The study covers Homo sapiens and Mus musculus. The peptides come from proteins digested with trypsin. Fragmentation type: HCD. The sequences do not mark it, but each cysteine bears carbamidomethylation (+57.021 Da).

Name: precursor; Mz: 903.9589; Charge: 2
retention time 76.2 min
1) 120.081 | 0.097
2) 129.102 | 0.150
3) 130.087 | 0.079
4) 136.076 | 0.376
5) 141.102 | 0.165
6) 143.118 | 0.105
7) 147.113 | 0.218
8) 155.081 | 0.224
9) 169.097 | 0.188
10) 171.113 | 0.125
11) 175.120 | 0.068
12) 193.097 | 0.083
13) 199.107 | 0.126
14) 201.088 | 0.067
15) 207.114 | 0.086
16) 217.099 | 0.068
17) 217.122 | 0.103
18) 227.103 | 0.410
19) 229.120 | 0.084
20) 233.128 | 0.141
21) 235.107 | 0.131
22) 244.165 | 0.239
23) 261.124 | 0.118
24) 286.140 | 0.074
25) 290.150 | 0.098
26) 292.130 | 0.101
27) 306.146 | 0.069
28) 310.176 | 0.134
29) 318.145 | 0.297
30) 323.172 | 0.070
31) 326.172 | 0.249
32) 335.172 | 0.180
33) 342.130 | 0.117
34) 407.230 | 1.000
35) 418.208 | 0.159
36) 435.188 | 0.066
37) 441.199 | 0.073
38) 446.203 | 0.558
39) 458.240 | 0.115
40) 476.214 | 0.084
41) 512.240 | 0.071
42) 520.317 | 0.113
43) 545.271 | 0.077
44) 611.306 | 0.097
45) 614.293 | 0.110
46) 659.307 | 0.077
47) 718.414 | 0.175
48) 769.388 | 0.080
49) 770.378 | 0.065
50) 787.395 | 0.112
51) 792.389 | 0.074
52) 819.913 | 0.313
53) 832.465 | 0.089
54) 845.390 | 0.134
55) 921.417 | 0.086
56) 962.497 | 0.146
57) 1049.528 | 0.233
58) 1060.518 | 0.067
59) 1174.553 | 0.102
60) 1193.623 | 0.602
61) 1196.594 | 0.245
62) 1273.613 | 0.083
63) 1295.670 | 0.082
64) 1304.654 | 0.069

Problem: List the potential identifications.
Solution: PAPGYQPTYNPTLPYK [very high]

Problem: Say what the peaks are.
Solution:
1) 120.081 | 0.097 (none)
2) 129.102 | 0.150 (y_1-H2O)
3) 130.087 | 0.079 (y_1-NH3)
4) 136.076 | 0.376 (imm. Y)
5) 141.102 | 0.165 (a_2)
6) 143.118 | 0.105 (none)
7) 147.113 | 0.218 (y_1)
8) 155.081 | 0.224 (none)
9) 169.097 | 0.188 (b_2)
10) 171.113 | 0.125 (none)
11) 175.120 | 0.068 (none)
12) 193.097 | 0.083 (none)
13) 199.107 | 0.126 (none)
14) 201.088 | 0.067 (none)
15) 207.114 | 0.086 (none)
16) 217.099 | 0.068 (none)
17) 217.122 | 0.103 (none)
18) 227.103 | 0.410 (none)
19) 229.120 | 0.084 (none)
20) 233.128 | 0.141 (none)
21) 235.107 | 0.131 (none)
22) 244.165 | 0.239 (none)
23) 261.124 | 0.118 (none)
24) 286.140 | 0.074 (none)
25) 290.150 | 0.098 (none)
26) 292.130 | 0.101 (none)
27) 306.146 | 0.069 (none)
28) 310.176 | 0.134 (y_2)
29) 318.145 | 0.297 (int PGY)
30) 323.172 | 0.070 (b_4)
31) 326.172 | 0.249 (none)
32) 335.172 | 0.180 (none)
33) 342.130 | 0.117 (none)
34) 407.230 | 1.000 (y_3)
35) 418.208 | 0.159 (none)
36) 435.188 | 0.066 (none)
37) 441.199 | 0.073 (none)
38) 446.203 | 0.558 (int PGYQ)
39) 458.240 | 0.115 (none)
40) 476.214 | 0.084 (int PTYN)
41) 512.240 | 0.071 (none)
42) 520.317 | 0.113 (y_4)
43) 545.271 | 0.077 (none)
44) 611.306 | 0.097 (none)
45) 614.293 | 0.110 (b_6)
46) 659.307 | 0.077 (none)
47) 718.414 | 0.175 (y_6)
48) 769.388 | 0.080 (none)
49) 770.378 | 0.065 (none)
50) 787.395 | 0.112 (none)
51) 792.389 | 0.074 (none)
52) 819.913 | 0.313 (y_14 2+)
53) 832.465 | 0.089 (y_7)
54) 845.390 | 0.134 (none)
55) 921.417 | 0.086 (none)
56) 962.497 | 0.146 (none)
57) 1049.528 | 0.233 (none)
58) 1060.518 | 0.067 (none)
59) 1174.553 | 0.102 (none)
60) 1193.623 | 0.602 (y_10)
61) 1196.594 | 0.245 (none)
62) 1273.613 | 0.083 (none)
63) 1295.670 | 0.082 (none)
64) 1304.654 | 0.069 (y_11-NH3)

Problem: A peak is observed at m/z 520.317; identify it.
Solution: The peak at m/z 520.317 is the ion y_4, which here means the last 4 residues (LPYK), charge 1+.

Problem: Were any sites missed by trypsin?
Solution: Missed cleavages: none.

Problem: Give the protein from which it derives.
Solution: Galectin-4 (Lgals4, Q8K419, Mus musculus), residues 5 to 20 (shared; other genes: 1).

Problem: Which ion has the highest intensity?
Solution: m/z 407.230 represents y_3, namely the last 3 residues (PYK), charge 1+.